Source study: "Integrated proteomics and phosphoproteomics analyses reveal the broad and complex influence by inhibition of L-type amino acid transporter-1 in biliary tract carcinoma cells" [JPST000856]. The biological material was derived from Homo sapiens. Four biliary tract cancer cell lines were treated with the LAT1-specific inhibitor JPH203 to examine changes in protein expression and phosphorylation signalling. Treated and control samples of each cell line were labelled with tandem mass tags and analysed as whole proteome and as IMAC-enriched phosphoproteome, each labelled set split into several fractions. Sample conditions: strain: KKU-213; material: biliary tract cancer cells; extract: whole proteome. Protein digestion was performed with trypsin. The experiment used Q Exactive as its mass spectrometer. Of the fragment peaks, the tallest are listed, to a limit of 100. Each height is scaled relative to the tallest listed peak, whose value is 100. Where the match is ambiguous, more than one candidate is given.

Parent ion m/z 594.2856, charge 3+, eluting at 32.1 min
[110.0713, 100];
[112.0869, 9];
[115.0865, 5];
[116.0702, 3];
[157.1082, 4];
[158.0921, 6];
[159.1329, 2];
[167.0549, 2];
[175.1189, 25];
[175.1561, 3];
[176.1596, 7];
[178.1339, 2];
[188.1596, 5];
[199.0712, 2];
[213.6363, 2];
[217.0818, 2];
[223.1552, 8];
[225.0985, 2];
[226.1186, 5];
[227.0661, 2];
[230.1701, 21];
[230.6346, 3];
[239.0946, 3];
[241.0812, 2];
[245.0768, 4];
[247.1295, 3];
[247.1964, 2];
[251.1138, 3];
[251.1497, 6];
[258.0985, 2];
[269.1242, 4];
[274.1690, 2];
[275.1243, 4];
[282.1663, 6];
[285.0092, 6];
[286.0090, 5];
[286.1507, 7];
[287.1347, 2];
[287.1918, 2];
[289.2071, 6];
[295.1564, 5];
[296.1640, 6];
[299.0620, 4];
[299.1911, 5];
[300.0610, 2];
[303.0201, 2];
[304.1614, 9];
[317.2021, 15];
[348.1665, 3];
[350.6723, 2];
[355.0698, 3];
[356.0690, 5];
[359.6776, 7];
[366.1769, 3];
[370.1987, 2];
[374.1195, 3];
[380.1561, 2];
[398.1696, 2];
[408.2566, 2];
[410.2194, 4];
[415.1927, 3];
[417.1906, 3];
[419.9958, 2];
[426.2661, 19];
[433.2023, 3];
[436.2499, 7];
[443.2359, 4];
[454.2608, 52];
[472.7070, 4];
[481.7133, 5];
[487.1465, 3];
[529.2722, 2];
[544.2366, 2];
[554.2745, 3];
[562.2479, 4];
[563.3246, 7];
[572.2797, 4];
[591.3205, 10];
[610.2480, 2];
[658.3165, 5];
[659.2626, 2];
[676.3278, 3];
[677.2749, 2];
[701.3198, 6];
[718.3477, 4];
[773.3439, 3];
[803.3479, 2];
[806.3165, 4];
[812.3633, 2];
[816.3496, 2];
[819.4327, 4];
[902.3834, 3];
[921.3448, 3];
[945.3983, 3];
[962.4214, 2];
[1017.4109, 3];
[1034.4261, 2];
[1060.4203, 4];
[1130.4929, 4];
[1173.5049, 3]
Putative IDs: {"[+229.1629]-SHHLDEDEERER": "99%"}
PTMs: a TMT 6/10/11-plex tag on the N-terminus
Elemental formula: C69[13C]4H114N23[15N]O28
Theoretical neutral mass: 1779.8339 Da
Error: +0.6 ppm
Bond coverage: 10 of 11
Taxon: Homo sapiens
Precursor neutral mass: 1779.835 Da
Stretches of unproven order: L4-D5
Fragment annotation: 110.0713 is Imm-H, 454.2608 is b2, 175.1189 is y1, 230.1701 is whole tag, 426.2661 is a2, 317.2021 is b1, 591.3205 is b3, 304.1614 is y2, 112.0869 is Imm-R-NH3, 223.1552 is int. HL-CO, 286.1507 is y2-H2O, 359.6776 is y5^2, 436.2499 is b2-H2O, 563.3246 is a3, 701.3198 is y5-NH3, 296.1640 is b3^2, 251.1497 is int. HL, 289.2071 is a1, 158.0921 is y1-NH3, 481.7133 is y7^2, 295.1564 is y4^2, 572.2797 is y4-NH3, 245.0768 is int. DE, 275.1243 is int. HH, 1060.4203 is y8-NH3, 718.3477 is y5, 819.4327 is b5, 410.2194 is b5^2, 472.7070 is y7-H2O^2, 443.2359 is y3-NH3, 157.1082 is y1-H2O, 230.6346 is y3^2, 417.1906 is y6^2, 1173.5049 is y9-NH3, 366.1769 is int. HLD, 415.1927 is int. EER, 247.1295 is int. HH-CO, 945.3983 is y7-NH3, 374.1195 is int. EDE, 544.2366 is int. EERE, 217.0818 is int. DE-CO, 287.1347 is y2-NH3, 816.3496 is y6-NH3, 962.4214 is y7, 227.0661 is int. DE-H2O, 350.6723 is y5-H2O^2